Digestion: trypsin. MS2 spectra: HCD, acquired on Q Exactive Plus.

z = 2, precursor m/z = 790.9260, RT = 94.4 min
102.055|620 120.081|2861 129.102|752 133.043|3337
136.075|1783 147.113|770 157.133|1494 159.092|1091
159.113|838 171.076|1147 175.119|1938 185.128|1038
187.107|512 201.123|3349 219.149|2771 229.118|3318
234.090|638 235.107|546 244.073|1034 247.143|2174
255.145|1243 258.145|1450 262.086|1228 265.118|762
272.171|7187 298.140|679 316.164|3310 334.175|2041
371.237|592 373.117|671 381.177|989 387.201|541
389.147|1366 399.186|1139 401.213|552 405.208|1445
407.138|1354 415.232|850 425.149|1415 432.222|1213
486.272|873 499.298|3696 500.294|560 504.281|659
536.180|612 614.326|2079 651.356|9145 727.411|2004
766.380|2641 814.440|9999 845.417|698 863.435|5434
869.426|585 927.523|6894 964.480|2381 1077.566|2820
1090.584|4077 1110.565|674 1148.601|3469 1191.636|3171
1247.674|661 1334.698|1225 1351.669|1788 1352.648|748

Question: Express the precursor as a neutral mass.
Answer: Evaluating 2 × (m/z − 1.00728) gives 1579.837 Da.

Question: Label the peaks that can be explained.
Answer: 102.055 (imm(E)); 120.081 (imm(F)); 157.133 (internal AI-CO); 159.113 (internal SV-CO); 175.119 (y1); 185.128 (internal AI); 187.107 (internal SV); 219.149 (a2); 235.107 (internal FS); 247.143 (b2); 255.145 (y2-NH3); 258.145 (internal SVA); 272.171 (y2); 316.164 (b3-H2O); 334.175 (b3); 401.213 (y3); 415.232 (b4-H2O); 432.222 (y7(2+)); 486.272 (b5-H2O); 504.281 (b5); 651.356 (y5); 766.380 (y6); 845.417 (y7-H2O); 863.435 (y7); 964.480 (y8); 1077.566 (y9); 1148.601 (y10); 1247.674 (y11); 1334.698 (y12)

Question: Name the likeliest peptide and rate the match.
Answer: VFSVAITPDHLEPR
How sure: 99%

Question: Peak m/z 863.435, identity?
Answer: The peak at m/z 863.435 is y7: the last 7 residues (PDHLEPR), charge 1+.

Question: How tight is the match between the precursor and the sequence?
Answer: That is an error of +1.0 ppm, since the calculated m/z is 790.9252.

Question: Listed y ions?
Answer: y1, y2, y3, y5, y6, y7, y8, y9, y10, y11 and y12.

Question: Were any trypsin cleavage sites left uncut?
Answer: It has none.